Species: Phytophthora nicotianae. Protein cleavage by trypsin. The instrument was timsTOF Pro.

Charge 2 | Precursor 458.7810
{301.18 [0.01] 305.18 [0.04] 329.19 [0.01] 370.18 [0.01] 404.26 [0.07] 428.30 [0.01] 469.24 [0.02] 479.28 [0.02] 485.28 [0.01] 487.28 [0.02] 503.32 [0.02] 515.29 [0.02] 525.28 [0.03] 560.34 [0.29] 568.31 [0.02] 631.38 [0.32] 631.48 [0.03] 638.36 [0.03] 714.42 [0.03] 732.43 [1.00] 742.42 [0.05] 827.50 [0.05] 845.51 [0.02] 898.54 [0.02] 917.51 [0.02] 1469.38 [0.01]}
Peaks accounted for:
- 305.18: y3 +SAK
- 404.26: y4 +V
- 560.34: y6 +GV
- 631.38: y7 +A
- 732.43: y8 +T
- 845.51: y9 +I
- 714.42: y8-H2O
- 827.50: y9-H2O
Sequences that fit:
- AITAGVVSAK (prob. 99%)
Mods: none; Theoretical neutral mass: 915.5389 Da; Explained intensity: 83%; Bonds covered: 6 of 9; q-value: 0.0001; Protein match: Eukaryotic translation initiation factor 3 subunit M (AM587_10012272, W2MJJ7); Location: 306-315; Taxon: Phytophthora nicotianae